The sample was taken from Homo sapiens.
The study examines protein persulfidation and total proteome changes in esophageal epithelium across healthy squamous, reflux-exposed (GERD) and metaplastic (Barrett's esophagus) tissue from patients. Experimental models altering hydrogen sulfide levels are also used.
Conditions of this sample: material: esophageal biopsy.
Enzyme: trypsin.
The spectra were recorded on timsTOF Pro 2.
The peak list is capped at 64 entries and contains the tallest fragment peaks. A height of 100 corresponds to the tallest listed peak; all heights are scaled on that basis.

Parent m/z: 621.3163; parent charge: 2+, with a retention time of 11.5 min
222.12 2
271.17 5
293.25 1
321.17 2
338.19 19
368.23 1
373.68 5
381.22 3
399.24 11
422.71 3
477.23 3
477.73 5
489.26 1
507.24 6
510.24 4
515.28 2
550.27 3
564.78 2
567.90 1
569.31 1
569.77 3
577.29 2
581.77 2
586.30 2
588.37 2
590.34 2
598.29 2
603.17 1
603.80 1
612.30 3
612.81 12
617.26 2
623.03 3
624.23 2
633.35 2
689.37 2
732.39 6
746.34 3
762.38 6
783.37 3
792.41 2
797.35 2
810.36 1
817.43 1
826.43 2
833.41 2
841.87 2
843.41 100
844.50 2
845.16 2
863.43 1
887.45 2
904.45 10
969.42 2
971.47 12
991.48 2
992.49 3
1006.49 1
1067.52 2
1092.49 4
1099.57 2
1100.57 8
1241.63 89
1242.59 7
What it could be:
* AAKQPHVGDYR (confidence 0.99)
Modifications: none
Elemental formula: C54H84N18O16
Calculated mass: 1240.6313 Da
Precursor error: -10.6 ppm
Share of listed intensity explained: 49%
Bond coverage: 8 of 10
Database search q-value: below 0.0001
From protein: Proteasome activator complex subunit 1 (PSME1, Q06323)
Location: 188-198
Species: Homo sapiens
Residues the ladder does not order: G8-D9
Matched peaks: 271.17 b3, 338.19 y2, 373.68 y6 2+, 381.22 b4-H2O, 399.24 b4, 477.23 y8-H2O 2+, 477.73 y8-NH3 2+, 510.24 y4, 577.29 y10-NH3 2+, 612.81 p-NH3 2+, 633.35 b6, 843.41 y7, 887.45 b9-NH3, 904.45 b9, 971.47 y8, 1067.52 b10, 1099.57 y9